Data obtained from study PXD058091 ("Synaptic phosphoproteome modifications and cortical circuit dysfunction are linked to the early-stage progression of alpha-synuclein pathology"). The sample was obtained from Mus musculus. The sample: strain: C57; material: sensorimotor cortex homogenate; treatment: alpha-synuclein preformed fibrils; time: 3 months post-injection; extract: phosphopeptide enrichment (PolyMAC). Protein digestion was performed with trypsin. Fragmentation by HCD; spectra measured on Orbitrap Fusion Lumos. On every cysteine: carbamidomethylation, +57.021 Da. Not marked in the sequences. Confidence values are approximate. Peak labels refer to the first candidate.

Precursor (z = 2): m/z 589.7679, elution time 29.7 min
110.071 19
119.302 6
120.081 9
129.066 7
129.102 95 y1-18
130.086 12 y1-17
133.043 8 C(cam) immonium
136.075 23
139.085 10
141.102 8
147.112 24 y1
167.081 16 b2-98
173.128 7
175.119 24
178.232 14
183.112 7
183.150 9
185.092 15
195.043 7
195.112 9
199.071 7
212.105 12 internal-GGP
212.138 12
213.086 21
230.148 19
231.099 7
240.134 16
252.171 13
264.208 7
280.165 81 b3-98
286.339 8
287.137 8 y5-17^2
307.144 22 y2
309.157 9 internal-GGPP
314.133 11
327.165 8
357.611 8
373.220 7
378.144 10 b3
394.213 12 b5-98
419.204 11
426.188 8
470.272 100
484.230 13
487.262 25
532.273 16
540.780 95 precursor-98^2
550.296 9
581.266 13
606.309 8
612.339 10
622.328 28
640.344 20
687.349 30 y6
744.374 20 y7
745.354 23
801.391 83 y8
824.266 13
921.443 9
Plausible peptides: {"S(+79.97)PLGGPPSVCK": "99%"}
Mods: phosphorylation on S1
Mass error: +0.8 ppm
Explained intensity: 46%
Backbone bonds with an ion: 5 of 10
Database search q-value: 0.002
Protein's organism: Mus musculus
Measured neutral mass: 1177.521 Da
Order not shown by the fragments: S1-L3, P6-V9